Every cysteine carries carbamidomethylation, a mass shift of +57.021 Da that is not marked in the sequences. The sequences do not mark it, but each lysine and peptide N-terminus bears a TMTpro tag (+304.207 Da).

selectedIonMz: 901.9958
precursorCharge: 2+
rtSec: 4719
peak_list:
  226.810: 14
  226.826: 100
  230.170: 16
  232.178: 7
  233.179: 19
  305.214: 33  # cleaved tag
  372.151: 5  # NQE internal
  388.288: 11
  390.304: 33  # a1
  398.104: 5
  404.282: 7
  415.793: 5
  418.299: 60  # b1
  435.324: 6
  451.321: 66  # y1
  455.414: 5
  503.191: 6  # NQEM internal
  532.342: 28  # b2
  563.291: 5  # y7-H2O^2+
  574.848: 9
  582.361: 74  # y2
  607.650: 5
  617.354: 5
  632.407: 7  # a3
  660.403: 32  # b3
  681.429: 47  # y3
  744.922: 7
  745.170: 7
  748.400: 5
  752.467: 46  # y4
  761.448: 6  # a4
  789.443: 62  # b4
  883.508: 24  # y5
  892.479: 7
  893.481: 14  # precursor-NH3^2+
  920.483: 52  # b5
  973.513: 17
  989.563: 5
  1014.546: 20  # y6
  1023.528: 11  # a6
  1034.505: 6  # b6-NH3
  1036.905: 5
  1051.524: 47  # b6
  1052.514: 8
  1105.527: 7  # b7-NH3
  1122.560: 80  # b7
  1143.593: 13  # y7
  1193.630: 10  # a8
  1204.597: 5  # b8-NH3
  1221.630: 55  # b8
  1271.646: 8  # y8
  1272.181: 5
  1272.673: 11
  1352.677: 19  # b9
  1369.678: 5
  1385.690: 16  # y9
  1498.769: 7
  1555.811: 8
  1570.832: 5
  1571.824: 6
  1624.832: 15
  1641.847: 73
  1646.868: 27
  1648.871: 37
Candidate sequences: {"LNQEMMAVMK": "very high"}
PTMs: only the fixed ones; Elemental formula: C65[13C]14H137N15[15N]4O21S3; Share of listed intensity explained: 66%; Bonds covered: 9 of 9

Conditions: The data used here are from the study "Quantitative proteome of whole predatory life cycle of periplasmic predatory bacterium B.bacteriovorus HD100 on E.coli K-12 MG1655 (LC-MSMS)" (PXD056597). Source species: Bdellovibrio bacteriovorus HD100. Enzymatic digestion was performed using trypsin. Instrument for these spectra: Orbitrap Fusion Lumos.